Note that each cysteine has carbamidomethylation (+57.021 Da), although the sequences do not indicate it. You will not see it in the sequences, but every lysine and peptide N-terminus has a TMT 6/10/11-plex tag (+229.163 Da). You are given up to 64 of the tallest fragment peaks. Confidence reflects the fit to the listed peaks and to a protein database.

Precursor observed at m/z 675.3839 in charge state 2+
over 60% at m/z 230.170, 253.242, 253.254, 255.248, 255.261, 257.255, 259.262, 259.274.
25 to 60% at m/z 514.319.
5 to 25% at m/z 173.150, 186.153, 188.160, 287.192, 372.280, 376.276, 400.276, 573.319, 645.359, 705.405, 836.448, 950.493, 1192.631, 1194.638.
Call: GINMSGGQK - strong, 90%
Matched intensity: 25%; Bonds covered: 5 of 8; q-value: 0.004; From protein: ATP-binding cassette, subfamily C (CFTR/MRP), member 5 (MGAL_10B013938, A0A8B6DL35); Location: 234-242; Species: Mytilus galloprovincialis; Order not shown by the fragments: S5-Q8
Annotation: y1 at 376.276; y5 at 705.405; y6 at 836.448; y7 at 950.493; b1 at 287.192; b2 at 400.276; b3 at 514.319; b4 at 645.359; a2 at 372.280; cleaved tag at 230.170

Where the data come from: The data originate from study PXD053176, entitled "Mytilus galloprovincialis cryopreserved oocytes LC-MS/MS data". The material is from Mytilus galloprovincialis. Protein extraction, acetone precipitation, TCEP reduction, iodoacetamide alkylation, trypsin digestion, TMT10plex labelling, multiplexing and pre-fractionation into 8 fractions; LC-ESI-MS/MS on an LTQ Orbitrap Elite. Digestion of the proteins employed trypsin. The mass spectrometer used for acquisition was LTQ Orbitrap Elite.